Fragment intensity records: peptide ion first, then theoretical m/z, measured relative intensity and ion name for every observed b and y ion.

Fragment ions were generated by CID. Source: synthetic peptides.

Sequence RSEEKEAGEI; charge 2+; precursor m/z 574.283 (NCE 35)
(508.736 1.00) b9++|(502.226 0.79) b4|(630.321 0.76) b5|(830.400 0.74) b7|(759.363 0.72) b6|(887.422 0.42) b8|(373.183 0.41) b3|(415.704 0.30) b7++|(775.383 0.18) y7|(444.215 0.18) b8++
(389.203 0.15) y4|(380.185 0.13) b6++|(646.341 0.12) y6|(318.166 0.11) y3|(244.140 0.10) b2|(1016.464 0.08) b9|(496.233 0.07) y9++|(991.458 0.07) y9|(261.145 0.05) y2|(904.426 0.04) y8
(315.664 0.03) b5++|(388.195 0.01) y7++

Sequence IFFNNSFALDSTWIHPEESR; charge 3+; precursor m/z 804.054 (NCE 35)
(1075.500 1.00) y18++|(1001.966 0.29) y17++|(770.873 0.22) y13++|(887.923 0.22) y15++|(844.407 0.20) y14++|(735.355 0.12) y12++|(678.813 0.09) y11++|(1149.035 0.09) y19++|(754.348 0.08) y6|(617.289 0.07) y5
(944.945 0.07) y16++|(621.299 0.06) y10++|(261.160 0.04) b2|(262.151 0.03) y2|(636.314 0.03) b5|(527.259 0.03) y8++|(723.346 0.03) b6|(867.432 0.02) y7|(1154.559 0.02) y9|(897.436 0.02) b15++
(577.783 0.02) y9++|(1053.511 0.02) y8|(522.271 0.02) b4|(870.414 0.01) b7|(941.452 0.01) b8|(408.228 0.01) b3|(1241.591 0.01) y10|(1054.536 0.01) b9|(1075.005 0.01) b18++|(1169.563 0.01) b10
(391.194 0.01) y3|(377.678 0.01) y6++|(1010.484 0.01) b17++|(1118.521 0.01) b19++|(1356.618 0.01) y11|(434.220 0.01) y7++|(1357.642 0.01) b12|(520.236 0.01) y4|(309.148 0.01) y5++|(1256.595 0.01) b11
(1656.806 0.01) b14|(1543.722 0.01) b13|(1540.739 0.01) y13|(1888.882 0.01) y16|(1469.702 0.01) y12|(1687.807 0.01) y14|(1793.865 0.01) b15

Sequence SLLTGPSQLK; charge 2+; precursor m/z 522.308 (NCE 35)
(422.250 1.00) y8++|(730.409 0.97) y7|(629.362 0.80) y6|(843.493 0.65) y8|(415.255 0.41) b4|(572.340 0.35) y5|(201.123 0.34) b2|(314.207 0.25) b3|(472.277 0.15) b5|(897.504 0.11) b9
(656.361 0.08) b7|(784.420 0.07) b8|(475.287 0.07) y4|(315.184 0.05) y6++|(260.197 0.05) y2|(478.792 0.04) y9++|(388.255 0.04) y3|(569.329 0.01) b6|(147.113 0.01) y1

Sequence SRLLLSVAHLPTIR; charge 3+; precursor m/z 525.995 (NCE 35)
(486.303 1.00) y4|(489.298 0.69) b9++|(545.840 0.43) b10++|(840.530 0.42) b8|(599.388 0.33) y5|(368.727 0.20) y6++|(736.446 0.18) y6|(769.493 0.12) b7|(670.425 0.08) b6|(404.245 0.07) y7++
(666.922 0.05) y12++|(357.224 0.04) b3|(807.484 0.04) y7|(420.769 0.04) b8++|(300.197 0.03) y5++|(497.296 0.03) y9++|(977.589 0.02) b9|(385.250 0.02) b7++|(244.140 0.02) b2|(583.393 0.02) b5
(701.432 0.02) b13++|(389.251 0.02) y3|(175.119 0.02) y1|(553.838 0.02) y10++|(470.309 0.02) b4|(644.890 0.01) b12++|(335.716 0.01) b6++|(453.780 0.01) y8++|(243.655 0.01) y4++|(1090.673 0.01) b10
(594.367 0.01) b11++|(906.552 0.01) y8|(292.200 0.01) b5++|(288.203 0.01) y2|(1106.668 0.01) y10|(993.584 0.01) y9|(1219.752 0.01) y11

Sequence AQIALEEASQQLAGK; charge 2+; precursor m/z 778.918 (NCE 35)
(1353.701 1.00) b13|(731.405 0.71) y7|(1060.527 0.60) y10|(1282.664 0.59) b12|(931.484 0.50) y9|(826.430 0.46) b8|(802.442 0.38) y8|(275.171 0.34) y3|(1169.580 0.33) b11|(516.314 0.31) y5
(1173.611 0.31) y11|(1041.521 0.31) b10|(644.373 0.31) y6|(626.351 0.28) b6|(1244.648 0.26) y12|(913.463 0.25) b9|(388.255 0.25) y4|(755.393 0.24) b7|(497.308 0.23) b5|(679.370 0.17) y13++
(1410.722 0.17) b14|(384.224 0.11) b4|(1357.732 0.10) y13|(313.187 0.09) b3|(743.399 0.07) y14++|(622.828 0.04) y12++|(587.309 0.02) y11++|(401.725 0.02) y8++|(466.246 0.01) y9++|(366.206 0.01) y7++

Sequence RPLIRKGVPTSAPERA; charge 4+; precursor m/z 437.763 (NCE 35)
(426.266 1.00) b12+++|(472.251 0.79) y4|(236.629 0.44) y4++|(373.577 0.29) b10+++|(630.321 0.28) y6|(414.714 0.25) y8++|(638.896 0.21) b12++|(402.587 0.14) b11+++|(603.378 0.09) b11++|(559.861 0.08) b10++
(543.289 0.07) y5|(411.277 0.07) b7++|(272.148 0.06) y5++|(460.811 0.06) b8++|(461.269 0.06) y13+++|(375.199 0.06) y3|(531.314 0.05) y15+++|(339.894 0.04) b9+++|(315.664 0.01) y6++|(246.156 0.01) y2
(458.617 0.01) b13+++|(501.632 0.01) b14+++|(382.766 0.01) b6++|(731.368 0.01) y7|(509.338 0.01) b9++|(318.719 0.01) b5++|(480.329 0.01) b4|(371.540 0.01) y11+++|(423.574 0.01) y12+++|(367.245 0.01) b3
(556.807 0.01) y11++|(764.525 0.01) b6|(307.543 0.01) b8+++|(254.161 0.01) b2|(498.963 0.01) y14+++|(184.126 0.01) b3++|(691.399 0.01) y13++|(828.421 0.01) y8|(687.422 0.01) b13++|(127.584 0.01) b2++
(636.430 0.01) b5|(1112.606 0.01) y11|(188.103 0.01) y3++

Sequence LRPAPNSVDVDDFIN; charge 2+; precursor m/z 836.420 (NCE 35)
(770.394 1.00) b14++|(713.852 0.56) b13++|(1049.574 0.14) b10|(1402.649 0.11) y13|(950.505 0.09) b9|(1426.696 0.08) b13|(640.318 0.08) b12++|(1279.628 0.07) b12|(1164.601 0.07) b11|(438.282 0.06) b4
(722.336 0.05) y6|(270.192 0.05) b2|(779.878 0.04) y14++|(1234.559 0.04) y11|(736.410 0.04) b7|(649.378 0.04) b6|(623.267 0.02) y5|(508.240 0.01) y4|(393.213 0.01) y3|(525.291 0.01) b10++
(246.145 0.01) y2|(936.431 0.01) y8|(1023.463 0.01) y9|(1137.506 0.01) y10|(535.335 0.01) b5|(1539.780 0.01) b14|(367.245 0.01) b3|(418.243 0.01) b8++

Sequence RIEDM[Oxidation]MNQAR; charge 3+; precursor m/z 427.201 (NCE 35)
(488.258 1.00) y4|(661.297 0.89) b5|(331.152 0.89) b5++|(246.156 0.85) y2|(374.215 0.61) y3|(399.235 0.58) b3|(517.723 0.51) b8++|(619.298 0.46) y5|(396.673 0.32) b6++|(453.694 0.31) b7++
(310.153 0.30) y5++|(553.242 0.22) b9++|(514.262 0.21) b4|(244.632 0.18) y4++|(383.670 0.18) y6++|(175.119 0.13) y1|(792.338 0.13) b6|(562.247 0.12) y9++|(270.192 0.09) b2|(441.184 0.07) y7++
(505.705 0.04) y8++|(187.611 0.04) y3++|(200.121 0.02) b3++|(906.381 0.01) b7|(257.635 0.01) b4++|(766.333 0.01) y6

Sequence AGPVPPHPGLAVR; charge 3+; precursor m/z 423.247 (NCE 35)
(472.277 1.00) y9++|(325.187 0.16) b4|(570.338 0.13) y11++|(521.811 0.06) y10++|(226.119 0.02) b3|(306.695 0.02) y6++|(375.224 0.02) y7++|(598.849 0.01) y12++|(175.119 0.01) y1|(612.383 0.01) y6
(129.066 0.01) b2|(328.679 0.01) b7++|(519.293 0.01) b6|(656.352 0.01) b7|(547.311 0.01) b12++|(377.206 0.01) b8++|(345.224 0.01) y3|(515.330 0.01) y5|(274.187 0.01) y2|(173.116 0.01) y3++
(258.169 0.01) y5++|(943.547 0.01) y9|(458.309 0.01) y4|(462.259 0.01) b10++|(749.442 0.01) y7|(846.494 0.01) y8|(994.547 0.01) b11